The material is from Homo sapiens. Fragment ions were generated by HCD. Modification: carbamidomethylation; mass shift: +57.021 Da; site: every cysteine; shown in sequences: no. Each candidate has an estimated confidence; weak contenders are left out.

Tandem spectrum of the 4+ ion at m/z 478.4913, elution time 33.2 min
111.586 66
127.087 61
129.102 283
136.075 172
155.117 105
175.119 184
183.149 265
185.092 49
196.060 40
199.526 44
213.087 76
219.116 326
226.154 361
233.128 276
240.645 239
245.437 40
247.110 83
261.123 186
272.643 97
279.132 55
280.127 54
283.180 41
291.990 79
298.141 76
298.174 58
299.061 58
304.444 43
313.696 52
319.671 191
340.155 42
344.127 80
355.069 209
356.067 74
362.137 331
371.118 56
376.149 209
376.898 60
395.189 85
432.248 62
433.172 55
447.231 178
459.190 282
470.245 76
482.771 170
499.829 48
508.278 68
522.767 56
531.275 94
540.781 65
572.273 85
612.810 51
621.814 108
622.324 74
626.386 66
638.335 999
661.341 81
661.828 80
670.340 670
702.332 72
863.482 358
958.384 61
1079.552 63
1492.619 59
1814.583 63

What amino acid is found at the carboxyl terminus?
Arginine, i.e. R.

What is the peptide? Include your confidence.
1. M[Oxidation]VDPIPYDTPKPAGHTR: confident

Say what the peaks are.
136.08 [Y immonium], 175.12 [y_1], 185.09 [int(DP-CO)], 213.09 [int(DP)], 219.12 [a_2], 226.15 [int(PK)], 233.13 [int(PY-CO)], 247.11 [b_2], 261.12 [int(PY)], 298.14 [b_3-CH4SO], 319.67 [y_6++], 344.13 [b_3-H2O], 362.14 [b_3], 376.15 [int(PYD)], 395.19 [b_4-CH4SO], 432.25 [y_8++], 447.23 [y_12+++], 459.19 [b_4], 470.25 [y_4], 482.77 [y_9++], 508.28 [b_5-CH4SO], 531.28 [y_10-H2O++], 572.27 [b_5], 612.81 [y_11-H2O++], 621.81 [y_11++], 638.34 [y_6], 661.34 [y_12-H2O++], 661.83 [y_12-NH3++], 670.34 [y_12++], 863.48 [y_8], 1079.55 [y_10]

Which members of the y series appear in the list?
y1, y4, y6, y8, y9, y10, y11 and y12.

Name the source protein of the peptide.
Metallophosphoesterase MPPED2 (MPPED2, Q15777), residues 43 to 59.